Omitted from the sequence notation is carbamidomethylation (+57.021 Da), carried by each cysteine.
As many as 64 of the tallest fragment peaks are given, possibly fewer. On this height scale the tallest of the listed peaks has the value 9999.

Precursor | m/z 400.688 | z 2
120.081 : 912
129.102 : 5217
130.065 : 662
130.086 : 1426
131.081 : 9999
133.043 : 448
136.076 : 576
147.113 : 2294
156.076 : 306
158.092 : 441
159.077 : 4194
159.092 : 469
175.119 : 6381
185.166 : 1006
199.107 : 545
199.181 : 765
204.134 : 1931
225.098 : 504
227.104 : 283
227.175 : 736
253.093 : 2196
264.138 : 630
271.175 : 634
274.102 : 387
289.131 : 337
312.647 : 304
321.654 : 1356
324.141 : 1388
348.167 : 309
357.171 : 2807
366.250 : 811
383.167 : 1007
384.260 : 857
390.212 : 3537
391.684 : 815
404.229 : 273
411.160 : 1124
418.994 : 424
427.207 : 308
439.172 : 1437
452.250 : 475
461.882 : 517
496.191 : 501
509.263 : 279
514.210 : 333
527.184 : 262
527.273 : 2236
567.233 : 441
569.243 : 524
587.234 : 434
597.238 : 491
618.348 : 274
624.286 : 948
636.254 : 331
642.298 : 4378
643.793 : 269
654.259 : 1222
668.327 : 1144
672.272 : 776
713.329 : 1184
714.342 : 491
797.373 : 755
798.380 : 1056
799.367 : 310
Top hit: SADHWGK
Assignment confidence: 99%
Modified residues: none; Matched intensity: 68%; Bond coverage: 6 of 6; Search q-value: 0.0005; From protein: Ig-like domain-containing protein (A0A8P4FZV7); Taxon: Dicentrarchus labrax; Measured neutral mass: 799.361 Da; Residues the ladder does not order: none
Ions assigned: y1-H2O+ = 129.102, y1-NH3+ = 130.086, a2+ = 131.081, y1+ = 147.113, b2+ = 159.077, immonium W = 159.092, y2+ = 204.134, int(DH-CO) = 225.098, int(DH) = 253.093, y4++ = 264.138, b3+ = 274.102, y5-H2O++ = 312.647, y5++ = 321.654, y6-H2O++ = 348.167, y6++ = 357.171, a4+ = 383.167, y3+ = 390.212, precursor-H2O++ = 391.684, b4+ = 411.160, int(DHW) = 439.172, int(DHWG) = 496.191, y4-H2O+ = 509.263, y4+ = 527.273, a5+ = 569.243, b5+ = 597.238, y5-H2O+ = 624.286, b6-H2O+ = 636.254, y5+ = 642.298, b6+ = 654.259, y6+ = 713.329

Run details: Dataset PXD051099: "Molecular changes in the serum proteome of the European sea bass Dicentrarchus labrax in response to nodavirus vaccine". Sample origin: Dicentrarchus labrax. Recorded for this sample: material: blood serum. Peptides were produced with trypsin as the protease. Measurements were performed with Orbitrap Exploris 480 as the instrument.